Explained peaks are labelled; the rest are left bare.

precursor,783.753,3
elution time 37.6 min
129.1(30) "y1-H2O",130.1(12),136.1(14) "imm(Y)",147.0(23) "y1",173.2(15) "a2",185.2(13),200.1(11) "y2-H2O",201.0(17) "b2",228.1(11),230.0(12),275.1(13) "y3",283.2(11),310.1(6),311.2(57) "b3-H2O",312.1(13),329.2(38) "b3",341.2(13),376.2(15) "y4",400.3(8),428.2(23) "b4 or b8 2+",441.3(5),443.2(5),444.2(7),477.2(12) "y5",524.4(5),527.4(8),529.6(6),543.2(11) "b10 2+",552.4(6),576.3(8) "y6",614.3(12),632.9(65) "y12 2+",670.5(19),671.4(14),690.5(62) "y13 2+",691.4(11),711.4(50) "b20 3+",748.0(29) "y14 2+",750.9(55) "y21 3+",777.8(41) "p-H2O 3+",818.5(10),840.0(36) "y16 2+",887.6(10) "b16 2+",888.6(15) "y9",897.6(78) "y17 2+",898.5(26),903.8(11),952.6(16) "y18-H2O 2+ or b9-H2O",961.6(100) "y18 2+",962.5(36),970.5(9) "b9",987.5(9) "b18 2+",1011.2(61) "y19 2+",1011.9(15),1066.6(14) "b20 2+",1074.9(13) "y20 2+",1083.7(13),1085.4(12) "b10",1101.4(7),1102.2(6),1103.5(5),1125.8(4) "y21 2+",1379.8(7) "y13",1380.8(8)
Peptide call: VTQVKDLAN[Deamidated]DGYRAIQVTTGAK [confident, 98%]
Modifications: deamidation on N9
Elemental formula: C101H169N29O35
Matched intensity: 74%
Observed mass: 2348.237 Da
Order not fixed by the main ion series: L7-A8, G11-R13, A14-Q16

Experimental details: The protein sample was treated with trypsin for digestion. Instrument used: Orbitrap Fusion. Fragmentation used: HCD. Low-resolution MS/MS; allow 0.5 m/z on fragment masses.